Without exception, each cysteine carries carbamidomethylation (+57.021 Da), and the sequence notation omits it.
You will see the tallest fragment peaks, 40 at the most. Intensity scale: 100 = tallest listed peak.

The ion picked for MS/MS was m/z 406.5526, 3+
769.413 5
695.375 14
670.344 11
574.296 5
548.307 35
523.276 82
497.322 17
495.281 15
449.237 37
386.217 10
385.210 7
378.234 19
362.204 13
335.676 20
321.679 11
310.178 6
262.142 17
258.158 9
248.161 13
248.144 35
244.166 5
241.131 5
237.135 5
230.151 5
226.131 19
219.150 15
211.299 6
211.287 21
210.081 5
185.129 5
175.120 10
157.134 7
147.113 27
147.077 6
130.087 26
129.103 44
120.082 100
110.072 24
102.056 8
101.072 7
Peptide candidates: {"TRQHFVSNTK": 0.99}
PTMs: none; Molecular formula: C52H84N18O16; Theoretical neutral mass: 1216.6313 Da; Mass error: +3.9 ppm; Bonds covered: 8 of 9; Source protein: Carnitine palmitoyltransferase 2 (CPT2, Q9VZW7); Protein positions: 300-309
Fragment ions: 120.082 is immonium F, 523.276 is b4, 129.103 is y1-H2O, 449.237 is y4, 548.307 is y5, 147.113 is y1, 130.087 is y1-NH3, 110.072 is immonium H, 335.676 is b5++, 262.142 is b4++, 495.281 is a4, 695.375 is y6, 362.204 is y3, 248.161 is y2, 670.344 is b5, 386.217 is b3, 258.158 is b2, 101.072 is immonium Q, 385.210 is b6++, 241.131 is b2-NH3, 230.151 is y2-H2O, 769.413 is b6

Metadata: The sample was prepared from Drosophila melanogaster. The peptides come from proteins digested with trypsin. Fragmentation mode: HCD.